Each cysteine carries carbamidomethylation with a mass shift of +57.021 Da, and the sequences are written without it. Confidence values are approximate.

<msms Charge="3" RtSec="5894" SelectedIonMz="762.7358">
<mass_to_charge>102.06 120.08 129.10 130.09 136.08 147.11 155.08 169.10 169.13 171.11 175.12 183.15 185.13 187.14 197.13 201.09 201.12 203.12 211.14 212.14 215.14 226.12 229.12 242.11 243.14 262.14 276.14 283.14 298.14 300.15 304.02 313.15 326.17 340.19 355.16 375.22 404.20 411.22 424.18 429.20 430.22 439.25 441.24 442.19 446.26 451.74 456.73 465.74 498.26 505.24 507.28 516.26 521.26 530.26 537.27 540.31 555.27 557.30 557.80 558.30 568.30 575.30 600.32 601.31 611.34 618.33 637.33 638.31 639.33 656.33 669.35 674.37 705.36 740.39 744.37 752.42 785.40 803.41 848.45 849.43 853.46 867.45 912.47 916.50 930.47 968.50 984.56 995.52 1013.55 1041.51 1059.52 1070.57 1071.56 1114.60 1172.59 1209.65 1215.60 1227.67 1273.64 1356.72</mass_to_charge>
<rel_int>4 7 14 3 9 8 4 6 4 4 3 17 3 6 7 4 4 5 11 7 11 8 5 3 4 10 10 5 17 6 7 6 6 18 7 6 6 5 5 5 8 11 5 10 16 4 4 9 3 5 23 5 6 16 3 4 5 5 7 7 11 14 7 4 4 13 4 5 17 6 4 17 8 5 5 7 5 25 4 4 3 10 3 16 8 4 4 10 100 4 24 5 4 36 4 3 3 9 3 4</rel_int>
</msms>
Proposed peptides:
* M(ox)KQTISGPAEITPLEVEALDK (99%)
Matched intensity: 80% | Protein match: Citrate synthase (gltA, A0AAI8ML63) | Position in protein: 211-231
Assignments: y9 1013.55 | y10 1114.60 | y7 803.41 | b10 1059.52 | y9++ 507.28 | int(PLE) 340.19 | int(PLEVEA) 639.33 | int(PL-CO) 183.15 | y6 674.37 | int(PAE) 298.14 | y8 916.50 | y4 446.26 | b10++ 530.26 | y5 575.30 | y1-H2O 129.10 | b5 618.33 | int(PLEVE) 568.30 | int(TI) 215.14 | int(PLEV) 439.25 | int(PL) 211.14 | y2 262.14 | b10-CH4SO 995.52 | b2 276.14 | y11 1227.67 | b9++ 465.74 | b9 930.47 | int(GPA) 226.12 | y1 147.11 | b8++ 430.22 | b6 705.36 | int(GPAE) 355.16 | y10++ M+1 558.30 | b5-H2O 600.32 | y10++ 557.80 | int(TI-H2O) 197.13 | b2-CH4SO 212.14 | b3 404.20 | y3 375.22 | int(VEA) 300.15 | b10-H2O++ 521.26 | int(SGPA) 313.15 | int(TI-CO) 187.14 | int(PA) 169.10 | int(EITP) 441.24 | int(EVEA) 429.20 | b7-H2O 744.37 | int(PAEI) 411.22 | y5-H2O 557.30 | b4 505.24 | int(EV) 229.12 | y7-H2O 785.40 | b10-H2O 1041.51 | int(GP) 155.08 | Imm-E 102.06 | b11 1172.59 | y12 1356.72 | b9-H2O++ 456.73 | b12++ 637.33 | int(EI) 243.14 | int(IS) 201.12 | int(AE) 201.09 | int(SGP) 242.11 | b12 1273.64 | b9-H2O 912.47 | b12-CH4SO 1209.65 | int(AL) 185.13 | y1-NH3 130.09

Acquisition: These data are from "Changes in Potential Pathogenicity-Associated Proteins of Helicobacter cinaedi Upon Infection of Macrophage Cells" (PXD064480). Derived from Helicobacter cinaedi CCUG 18818 = ATCC BAA-847. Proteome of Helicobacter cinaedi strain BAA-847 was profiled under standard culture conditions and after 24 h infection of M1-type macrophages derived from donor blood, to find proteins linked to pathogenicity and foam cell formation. Conditions of this sample: strain: ATCC BAA-847. Proteins were subjected to digestion with trypsin. Spectra were acquired on Q Exactive HF.